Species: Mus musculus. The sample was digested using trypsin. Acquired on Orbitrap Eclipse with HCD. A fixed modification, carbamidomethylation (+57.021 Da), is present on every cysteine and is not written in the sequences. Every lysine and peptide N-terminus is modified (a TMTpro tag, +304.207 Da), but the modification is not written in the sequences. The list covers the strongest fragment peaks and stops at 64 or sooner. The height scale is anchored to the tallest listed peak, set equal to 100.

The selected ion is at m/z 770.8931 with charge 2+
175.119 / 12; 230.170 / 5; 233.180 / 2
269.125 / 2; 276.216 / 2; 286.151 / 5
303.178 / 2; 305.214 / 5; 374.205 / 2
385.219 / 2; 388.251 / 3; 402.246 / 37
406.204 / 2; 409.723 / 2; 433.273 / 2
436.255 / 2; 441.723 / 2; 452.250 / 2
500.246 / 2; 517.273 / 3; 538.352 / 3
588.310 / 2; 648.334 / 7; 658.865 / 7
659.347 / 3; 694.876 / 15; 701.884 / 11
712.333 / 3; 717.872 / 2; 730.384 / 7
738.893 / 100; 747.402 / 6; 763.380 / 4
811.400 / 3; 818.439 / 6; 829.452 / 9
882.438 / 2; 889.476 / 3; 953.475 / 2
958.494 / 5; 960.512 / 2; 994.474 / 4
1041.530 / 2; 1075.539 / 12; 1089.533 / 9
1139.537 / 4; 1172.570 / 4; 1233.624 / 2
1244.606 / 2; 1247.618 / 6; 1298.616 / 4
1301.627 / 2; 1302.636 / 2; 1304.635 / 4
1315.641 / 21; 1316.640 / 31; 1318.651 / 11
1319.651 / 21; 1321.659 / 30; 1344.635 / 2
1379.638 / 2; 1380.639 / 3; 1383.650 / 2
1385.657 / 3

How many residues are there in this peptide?
A total of 11 residues.

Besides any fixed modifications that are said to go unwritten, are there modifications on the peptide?
Yes. Modification list: oxidation on M1.

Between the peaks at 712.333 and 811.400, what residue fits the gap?
The peaks are 99.067 apart, matching valine (V) with residue mass 99.068.

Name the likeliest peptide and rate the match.
M(+15.99)MEVAAADVQR
Chance of being right: 0.95
Could also be: none

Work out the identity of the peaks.
m/z 175.119: y1
m/z 286.151: y2-NH3
m/z 303.178: y2
m/z 305.214: cleaved tag
m/z 385.219: y3-NH3
m/z 402.246: y3
m/z 452.250: b1
m/z 500.246: y4-NH3
m/z 517.273: y4
m/z 588.310: y5
m/z 648.334: b3-CH4SO
m/z 659.347: y6
m/z 712.333: b3
m/z 730.384: y7
m/z 738.893: p-CH4SO++
m/z 747.402: b4-CH4SO
m/z 811.400: b4
m/z 818.439: b5-CH4SO
m/z 829.452: y8
m/z 882.438: b5
m/z 889.476: b6-CH4SO
m/z 953.475: b6
m/z 958.494: y9
m/z 960.512: b7-CH4SO
m/z 1075.539: b8-CH4SO
m/z 1089.533: y10
m/z 1139.537: b8

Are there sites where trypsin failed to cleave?
No.

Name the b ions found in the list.
b1, b3, b4, b5, b6 and b8.